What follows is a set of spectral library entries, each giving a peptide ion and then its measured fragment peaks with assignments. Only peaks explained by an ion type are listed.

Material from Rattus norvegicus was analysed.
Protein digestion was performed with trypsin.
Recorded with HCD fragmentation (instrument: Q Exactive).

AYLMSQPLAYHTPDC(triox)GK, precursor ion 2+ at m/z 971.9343
147.113	15	y1
185.129	7	LA internal
186.125	8	y2-H2O
204.135	38	y2
207.113	45	a2
216.097	10	SQ internal
235.107	97	b2
245.133	15	LM internal
282.181	6	PLA internal
329.130	7	MSQ-H2O internal
347.141	7	MSQ internal
348.191	100	b3
355.128	20	y3
479.234	11	b4
567.207	86	y5
668.252	26	y6
683.345	20	PLAYHT internal
805.314	33	y7
968.375	19	y8
1039.412	25	y9
1249.552	79	y11
1464.635	16	y13
Confidence in the match: probable